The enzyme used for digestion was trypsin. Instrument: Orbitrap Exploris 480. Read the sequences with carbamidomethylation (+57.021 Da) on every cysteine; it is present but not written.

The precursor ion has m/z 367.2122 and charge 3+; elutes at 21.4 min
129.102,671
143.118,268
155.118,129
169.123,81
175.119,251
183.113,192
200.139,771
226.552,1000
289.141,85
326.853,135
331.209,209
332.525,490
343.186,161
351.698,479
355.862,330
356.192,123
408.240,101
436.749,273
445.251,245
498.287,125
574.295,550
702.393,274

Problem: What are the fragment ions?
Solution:
mz,ion
175.119,y1 +R
331.209,y3 +GV
445.251,y4 +N
574.295,y5 +E
702.393,y6 +K
351.698,y6²⁺
408.240,y7²⁺ +L
436.749,y8²⁺ +G
343.186,y6-NH3²⁺
200.139,a2

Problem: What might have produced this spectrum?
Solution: NLGLKENGVR (secure, 99%)

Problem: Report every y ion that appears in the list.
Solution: y1, y3, y4, y5, y6, y7 and y8.